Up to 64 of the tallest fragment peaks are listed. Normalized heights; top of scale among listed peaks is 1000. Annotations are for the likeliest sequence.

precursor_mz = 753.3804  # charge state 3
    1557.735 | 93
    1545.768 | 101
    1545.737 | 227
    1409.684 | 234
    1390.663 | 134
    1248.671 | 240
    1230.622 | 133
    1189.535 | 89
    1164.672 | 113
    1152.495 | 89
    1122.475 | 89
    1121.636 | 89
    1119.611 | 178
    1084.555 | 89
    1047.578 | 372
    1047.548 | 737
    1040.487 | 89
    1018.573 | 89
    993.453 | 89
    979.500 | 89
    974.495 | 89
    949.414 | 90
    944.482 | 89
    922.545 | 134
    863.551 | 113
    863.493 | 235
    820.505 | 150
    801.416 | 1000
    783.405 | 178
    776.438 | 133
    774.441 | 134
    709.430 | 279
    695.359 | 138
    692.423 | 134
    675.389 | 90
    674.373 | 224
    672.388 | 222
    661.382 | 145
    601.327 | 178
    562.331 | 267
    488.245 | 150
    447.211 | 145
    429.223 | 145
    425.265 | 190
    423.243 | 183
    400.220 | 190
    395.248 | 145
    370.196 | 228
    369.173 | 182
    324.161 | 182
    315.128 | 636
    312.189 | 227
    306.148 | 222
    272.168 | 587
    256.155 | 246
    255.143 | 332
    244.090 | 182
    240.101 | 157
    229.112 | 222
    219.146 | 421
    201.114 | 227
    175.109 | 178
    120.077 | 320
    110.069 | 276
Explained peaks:
b4+: 315.128
imm. H: 110.069
y4+: 562.331
y10+: 1248.671
y7+: 863.493
y12+: 1545.737
y3+: 425.265
y7-H2O++: 423.243
y9+: 1119.611
b8-H2O+: 695.359
y11-H2O+: 1390.663
y6+: 776.438
y10-H2O+: 1230.622
Proposed peptides: {"AGADIVSVHC[+57.0215]EQQSTIHLHR": 0.90}
Chemical formula: C94H152N32O31S
Monoisotopic mass: 2257.1022 Da
Mass error: +7.6 ppm
Share of listed intensity explained: 22%

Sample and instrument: The sample was prepared from Arabidopsis thaliana. The digestion used trypsin.